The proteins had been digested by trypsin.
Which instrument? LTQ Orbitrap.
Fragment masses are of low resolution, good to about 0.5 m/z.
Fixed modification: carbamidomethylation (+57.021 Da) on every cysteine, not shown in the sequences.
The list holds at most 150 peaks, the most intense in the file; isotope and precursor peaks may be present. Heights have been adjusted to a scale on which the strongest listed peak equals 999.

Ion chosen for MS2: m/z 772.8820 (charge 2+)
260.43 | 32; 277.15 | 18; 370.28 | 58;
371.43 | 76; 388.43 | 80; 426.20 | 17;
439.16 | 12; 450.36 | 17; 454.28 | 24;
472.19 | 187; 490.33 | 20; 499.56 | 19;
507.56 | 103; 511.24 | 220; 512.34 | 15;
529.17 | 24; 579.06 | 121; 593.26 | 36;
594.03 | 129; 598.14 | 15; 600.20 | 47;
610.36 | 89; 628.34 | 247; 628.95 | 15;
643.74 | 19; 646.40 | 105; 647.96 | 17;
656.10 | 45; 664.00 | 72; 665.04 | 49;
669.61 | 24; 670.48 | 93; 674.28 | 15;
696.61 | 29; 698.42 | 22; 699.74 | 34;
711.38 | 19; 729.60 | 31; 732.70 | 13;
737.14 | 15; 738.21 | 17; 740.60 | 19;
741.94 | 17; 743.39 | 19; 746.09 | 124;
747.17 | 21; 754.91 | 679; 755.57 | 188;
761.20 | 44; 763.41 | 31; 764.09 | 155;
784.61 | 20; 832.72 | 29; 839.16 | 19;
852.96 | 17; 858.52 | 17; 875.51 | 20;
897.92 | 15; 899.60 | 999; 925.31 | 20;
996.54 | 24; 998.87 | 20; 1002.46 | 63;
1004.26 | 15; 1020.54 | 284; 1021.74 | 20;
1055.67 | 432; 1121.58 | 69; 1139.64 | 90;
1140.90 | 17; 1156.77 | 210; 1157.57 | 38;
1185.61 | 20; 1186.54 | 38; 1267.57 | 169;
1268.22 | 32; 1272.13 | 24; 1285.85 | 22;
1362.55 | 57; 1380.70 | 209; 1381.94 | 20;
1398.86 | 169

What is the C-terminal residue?
Lysine, symbol K.

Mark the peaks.
y4 at 507.56; y5 +Y at 670.48; y6 +N at 784.61; y7 +D at 899.60; y9 +GV at 1055.67; y10 +T at 1156.77; y10++ at 579.06; b7 at 646.40; b9 +DN at 875.51; y10-NH3 at 1139.64; y13-NH3 at 1398.86; b5-H2O at 472.19; b7-H2O at 628.34; b8-H2O at 743.39; b10-H2O at 1020.54; precursor-H2O++ at 764.09

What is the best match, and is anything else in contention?
ESGDTGVDNYLQIK[+6.0201] (prob. 99%)

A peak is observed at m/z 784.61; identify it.
The ion y6 gives the peak at m/z 784.61; it corresponds to the last 6 residues (NYLQIK), charge 1+.

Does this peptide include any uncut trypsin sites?
Missed sites: 0.

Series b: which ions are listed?
b7 and b9.

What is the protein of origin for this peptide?
Aldehyde dehydrogenase [NAD(P)+] 2 (ALD3, P54114), residues 483 to 496.